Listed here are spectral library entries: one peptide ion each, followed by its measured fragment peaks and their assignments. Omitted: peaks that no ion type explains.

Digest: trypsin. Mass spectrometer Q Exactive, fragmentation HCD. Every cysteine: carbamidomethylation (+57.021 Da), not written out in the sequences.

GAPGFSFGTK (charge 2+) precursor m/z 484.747
```text
70.066  100 Imm-P
74.061  15 Imm-T
84.081  12 Imm-K-NH3
101.071  26 a2
101.108  2 Imm-K
120.081  30 Imm-F
127.087  6 internal-PG-CO
129.066  12 b2
129.102  17 y1-H2O
130.086  9 y1-NH3
141.102  1 internal-AP-CO
147.113  15 y1
155.081  19 internal-PG
169.097  2 internal-AP
248.160  3 y2
302.150  3 internal-PGF
305.181  6 y3
411.711  1 y8-H2O 2+
420.715  50 y8 2+
452.251  3 y4
539.283  6 y5
686.349  6 y6
743.370  20 y7
840.423  1 y8
```
Posterior probability: 0.99

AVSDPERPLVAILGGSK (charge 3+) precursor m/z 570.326
```text
129.102  32 y1-H2O
130.086  15 y1-NH3
143.118  100 a2
147.113  28 y1
171.113  44 b2
228.134  14 internal-LGG
234.145  12 y2
258.145  8 b3
284.197  9 internal-LVA
291.166  9 y3
348.188  25 y4
461.271  17 y5
645.393  7 y7
668.900  89 y13 2+
769.930  47 y15 2+
```
Posterior probability: 0.99

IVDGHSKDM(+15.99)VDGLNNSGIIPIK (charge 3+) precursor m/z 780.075
```text
171.112  4 internal-GL
183.149  26 internal-IP-CO
185.165  48 a2
195.087  3 internal-GH
202.082  3 internal-NS
211.144  17 internal-IP
213.160  16 b2
228.134  3 internal-LN
229.093  5 internal-NN
240.134  3 internal-SGI-H2O
258.144  5 internal-SGI
259.104  4 internal-NSG
260.197  11 y2
263.069  3 internal-DM(+15.99)
286.139  3 internal-DGL
310.114  4 internal-DGH
328.186  3 b3
339.239  4 y3-H2O
357.249  100 y3
372.189  4 internal-NSGI
373.147  3 internal-NNSG
470.333  12 y4
494.271  6 a5
500.232  4 b9 2+
522.267  5 b5
549.765  4 b10 2+
607.277  5 b11 2+
609.300  4 b6
640.438  8 y6
727.472  8 y7
749.353  3 b14 2+
841.515  9 y8
869.894  3 b17-NH3 2+
870.395  4 b17-NH3 2+ isotope
878.403  6 b17 2+
934.946  3 b18 2+
938.532  4 y9-NH3
955.557  13 y9
999.456  3 b9
1006.018  3 y19 2+
1125.662  8 y11
1240.687  6 y12
```
Posterior probability: 0.99

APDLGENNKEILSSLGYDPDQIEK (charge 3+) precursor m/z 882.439
```text
183.113  8 internal-LS-H2O
185.092  8 internal-PD-CO
193.097  9 internal-GY-CO
201.123  17 internal-LS
213.087  36 internal-PD
216.098  13 internal-EN-CO
221.092  9 internal-GY
242.149  5 internal-QI
244.093  11 internal-EN
258.144  12 y2-H2O
276.156  11 y2
284.124  39 b3
326.171  11 internal-PDL
336.119  5 internal-GYD
341.145  32 internal-PDQ
369.213  11 a4
389.239  9 y3
397.208  12 b4
426.235  4 a5
454.230  16 b5
517.300  15 y4
534.750  9 b10 2+
583.273  13 b6
591.290  9 b11 2+
729.377  100 y6
844.400  17 y7
1007.465  17 y8
1064.488  49 y9
1068.498  10 b10
1177.576  10 y10
1181.575  10 b11
1182.583  11 b11 isotope
1264.603  8 y11
1265.601  10 y11 isotope
1351.633  16 y12
```
Posterior probability: 0.99

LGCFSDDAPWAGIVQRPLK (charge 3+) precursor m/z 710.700
```text
147.113  25 y1
159.091  78 Imm-W
169.097  7 internal-AP
171.113  53 b2
183.149  8 internal-PL-CO
190.064  10 internal-GC-CO
203.066  16 internal-SD
207.113  8 internal-FS-CO
211.144  7 internal-PL
217.097  10 internal-FS-H2O
218.059  48 internal-GC
228.134  8 internal-VQ
231.061  10 internal-DD
235.107  15 internal-FS
256.144  48 internal-PW-CO
280.111  84 internal-CF-CO
284.139  74 internal-PW
302.098  9 internal-DDA
303.148  30 a3
308.105  21 internal-CF
318.093  42 internal-SDD
331.143  100 b3
355.176  41 internal-APW
357.250  27 y3
365.127  6 internal-GCF
384.236  9 internal-VQR
389.129  16 internal-SDDA
412.198  12 internal-PWAG
465.162  15 internal-FSDD
513.351  26 y4
632.878  21 y11 2+
641.409  39 y5
740.476  63 y6
826.942  8 y15 2+
853.565  13 y7
866.333  9 b8
910.582  91 y8
981.619  59 y9
1167.698  23 y10
1264.752  54 y11
1335.785  9 y12
```
Posterior probability: 0.99

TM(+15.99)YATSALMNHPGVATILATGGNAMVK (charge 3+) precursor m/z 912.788
```text
199.180  5 internal-IL-CO
207.113  4 internal-YA-CO
215.139  3 internal-TI
224.114  4 internal-NH-CO
227.176  3 internal-IL
228.134  4 internal-GVA
231.079  6 b2-H2O
235.108  6 internal-YA
235.119  4 internal-HP
242.113  5 internal-ATS-H2O
246.181  11 y2
249.090  100 b2
252.109  5 internal-NH
254.150  6 internal-PGV
260.124  3 internal-ATS
283.110  6 internal-M(+15.99)Y-CO
300.130  6 internal-GGNA
311.105  6 internal-M(+15.99)Y
318.145  3 internal-YAT-H2O
325.187  6 internal-PGVA
330.143  6 internal-TGGN
336.155  5 internal-YAT
348.155  10 b3-CH4SO
377.221  8 y3
382.144  6 internal-M(+15.99)YA
394.143  7 b3-H2O
412.153  33 b3
426.235  4 internal-PGVAT
448.258  6 y4
455.195  4 a4
465.179  5 b4-H2O
483.190  12 b4
676.344  13 y7
777.391  10 y8
848.428  16 y9
961.518  10 y10
1175.645  3 y12
1246.681  4 y13
1247.693  5 y13 isotope
1402.767  3 y15
1499.823  16 y16
```
Posterior probability: 0.99